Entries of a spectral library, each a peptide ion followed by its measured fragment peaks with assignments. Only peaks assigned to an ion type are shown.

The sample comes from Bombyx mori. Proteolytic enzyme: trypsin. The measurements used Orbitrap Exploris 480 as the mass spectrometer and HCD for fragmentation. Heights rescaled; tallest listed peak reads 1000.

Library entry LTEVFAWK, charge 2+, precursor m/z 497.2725
120.081: 1000 "imm. F" / 129.102: 630 "y(1)-H2O" / 187.144: 581 "a(2)" / 147.113: 569 "y(1)" / 333.193: 415 "y(2)" /
880.460: 334 "y(7)" / 779.408: 329 "y(6)" / 215.139: 313 "b(2)" / 159.092: 266 "imm. W" / 197.128: 264 "b(2)-H2O" /
130.087: 230 "y(1)-NH3" / 551.301: 224 "y(4)" / 404.229: 205 "y(3)" / 650.369: 186 "y(5)"
How sure: very high, 99%